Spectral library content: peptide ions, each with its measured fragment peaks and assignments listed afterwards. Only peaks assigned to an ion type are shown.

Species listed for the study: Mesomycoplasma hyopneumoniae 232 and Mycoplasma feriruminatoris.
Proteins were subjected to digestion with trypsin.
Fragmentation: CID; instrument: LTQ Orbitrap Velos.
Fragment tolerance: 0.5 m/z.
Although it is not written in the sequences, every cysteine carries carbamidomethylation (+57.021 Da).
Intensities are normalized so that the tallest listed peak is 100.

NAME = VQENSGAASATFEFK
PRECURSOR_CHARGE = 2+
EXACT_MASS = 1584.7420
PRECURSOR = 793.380
mass_to_charge 228.17; I 6; annotation b2 | mass_to_charge 294.22; I 11; annotation y2 | mass_to_charge 357.19; I 11; annotation b3 | mass_to_charge 405.32; I 7; annotation y3-H2O | mass_to_charge 423.24; I 12; annotation y3 | mass_to_charge 541.36; I 9; annotation b5-NH3 | mass_to_charge 558.35; I 6; annotation b5 | mass_to_charge 570.37; I 31; annotation y4 | mass_to_charge 571.34; I 8; annotation y4 M+1 | mass_to_charge 658.42; I 6; annotation a7 |
mass_to_charge 668.40; I 8; annotation b7-H2O | mass_to_charge 669.43; I 21; annotation b7-NH3 | mass_to_charge 686.34; I 11; annotation b7 | mass_to_charge 739.41; I 7; annotation b8-H2O | mass_to_charge 740.44; I 29; annotation b8-NH3 | mass_to_charge 742.47; I 40; annotation y6 | mass_to_charge 757.50; I 16; annotation b8 | mass_to_charge 758.53; I 6; annotation b8 M+1 | mass_to_charge 811.52; I 6; annotation y7-H2O | mass_to_charge 827.55; I 7; annotation b9-NH3 |
mass_to_charge 829.46; I 99; annotation y7 | mass_to_charge 830.52; I 37; annotation y7 M+1 | mass_to_charge 882.43; I 12; annotation y8-H2O | mass_to_charge 900.59; I 100; annotation y8 | mass_to_charge 901.52; I 48; annotation y8 M+1 | mass_to_charge 971.58; I 31; annotation y9 | mass_to_charge 972.54; I 11; annotation y9 M+1 | mass_to_charge 1028.54; I 75; annotation y10 | mass_to_charge 1029.57; I 33; annotation y10 M+1 | mass_to_charge 1097.67; I 6; annotation y11-H2O |
mass_to_charge 1115.63; I 32; annotation y11 | mass_to_charge 1116.62; I 18; annotation y11 M+1 | mass_to_charge 1211.66; I 6; annotation y12-H2O | mass_to_charge 1212.71; I 10; annotation y12-NH3 | mass_to_charge 1229.68; I 40; annotation y12 | mass_to_charge 1230.73; I 25; annotation y12 M+1 | mass_to_charge 1292.75; I 10; annotation b13 | mass_to_charge 1293.72; I 8; annotation b13 M+1 | mass_to_charge 1340.68; I 17; annotation y13-H2O | mass_to_charge 1341.73; I 24; annotation y13-NH3 |
mass_to_charge 1342.74; I 10; annotation y13-NH3 M+1 | mass_to_charge 1358.68; I 74; annotation y13 | mass_to_charge 1359.79; I 48; annotation y13 M+1 | mass_to_charge 1439.87; I 8; annotation b14 | mass_to_charge 1440.84; I 7; annotation b14 M+1
END
Chance of being right: 0.99

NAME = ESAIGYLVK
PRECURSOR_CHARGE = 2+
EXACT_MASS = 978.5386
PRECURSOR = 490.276
mass_to_charge 147.06; I 2; annotation y1 | mass_to_charge 246.11; I 4; annotation y2 | mass_to_charge 346.73; I 2; annotation y6^2+ | mass_to_charge 359.24; I 13; annotation y3 | mass_to_charge 382.22; I 3; annotation y7^2+ | mass_to_charge 383.17; I 15; annotation b4-H2O | mass_to_charge 401.15; I 1; annotation b4 | mass_to_charge 440.22; I 8; annotation b5-H2O | mass_to_charge 522.32; I 6; annotation y4 | mass_to_charge 579.34; I 100; annotation y5 |
mass_to_charge 580.33; I 4; annotation y5 M+1 | mass_to_charge 603.19; I 8; annotation b6-H2O | mass_to_charge 692.41; I 9; annotation y6 | mass_to_charge 716.33; I 8; annotation b7-H2O | mass_to_charge 763.44; I 5; annotation y7 | mass_to_charge 815.39; I 9; annotation b8-H2O
END
Chance of being right: 0.99

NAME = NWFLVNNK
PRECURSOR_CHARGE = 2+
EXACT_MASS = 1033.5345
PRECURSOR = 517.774
mass_to_charge 273.14; I 23; annotation a2 | mass_to_charge 283.12; I 8; annotation b2-H2O | mass_to_charge 284.10; I 8; annotation b2-NH3 | mass_to_charge 301.13; I 25; annotation b2 | mass_to_charge 375.24; I 12; annotation y3 | mass_to_charge 431.31; I 4; annotation b3-NH3 | mass_to_charge 448.22; I 23; annotation b3 | mass_to_charge 449.30; I 2; annotation b3 M+1 | mass_to_charge 460.74; I 8; annotation y7^2+ | mass_to_charge 474.31; I 23; annotation y4 |
mass_to_charge 475.27; I 2; annotation y4 M+1 | mass_to_charge 544.38; I 3; annotation b4-NH3 | mass_to_charge 561.35; I 8; annotation b4 | mass_to_charge 587.41; I 32; annotation y5 | mass_to_charge 588.38; I 3; annotation y5 M+1 | mass_to_charge 643.43; I 4; annotation b5-NH3 | mass_to_charge 660.43; I 6; annotation b5 | mass_to_charge 734.48; I 100; annotation y6 | mass_to_charge 735.45; I 11; annotation y6 M+1
END
Chance of being right: 0.99

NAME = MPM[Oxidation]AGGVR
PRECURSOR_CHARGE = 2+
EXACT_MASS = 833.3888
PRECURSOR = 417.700
mass_to_charge 175.03; I 3; annotation y1 | mass_to_charge 201.11; I 3; annotation a2 | mass_to_charge 229.06; I 2; annotation b2 | mass_to_charge 303.66; I 10; annotation y6^2+ | mass_to_charge 352.23; I 100; annotation y7^2+ | mass_to_charge 388.13; I 17; annotation y4 | mass_to_charge 389.04; I 5; annotation y4 M+1 | mass_to_charge 447.21; I 3; annotation b4 | mass_to_charge 459.29; I 16; annotation y5 | mass_to_charge 460.26; I 4; annotation y5 M+1 |
mass_to_charge 606.28; I 15; annotation y6 | mass_to_charge 607.28; I 3; annotation y6 M+1 | mass_to_charge 703.35; I 19; annotation y7 | mass_to_charge 704.34; I 4; annotation y7 M+1
END
Chance of being right: 0.98